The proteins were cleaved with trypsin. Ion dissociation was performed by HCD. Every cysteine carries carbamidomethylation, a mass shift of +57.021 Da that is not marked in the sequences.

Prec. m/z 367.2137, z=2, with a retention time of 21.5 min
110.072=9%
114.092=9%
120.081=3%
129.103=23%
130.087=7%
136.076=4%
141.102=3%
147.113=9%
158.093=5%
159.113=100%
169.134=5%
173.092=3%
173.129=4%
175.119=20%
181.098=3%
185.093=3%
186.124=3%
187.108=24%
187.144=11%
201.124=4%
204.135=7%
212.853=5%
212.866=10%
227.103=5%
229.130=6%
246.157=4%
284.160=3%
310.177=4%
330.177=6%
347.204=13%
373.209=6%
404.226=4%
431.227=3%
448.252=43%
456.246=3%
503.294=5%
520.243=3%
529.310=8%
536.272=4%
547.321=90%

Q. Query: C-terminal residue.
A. That is arginine (R).

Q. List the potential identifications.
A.
#1 SVVTTAR	secure

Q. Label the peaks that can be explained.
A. 158.093 y1-17; 159.113 a2; 173.092 internal TA; 173.129 internal VT-28; 175.119 y1; 187.108 b2; 201.124 internal VT; 229.130 y2-17; 246.157 y2; 330.177 y3-17; 347.204 y3; 373.209 internal VTTA; 431.227 y4-17; 448.252 y4; 529.310 y5-18; 547.321 y5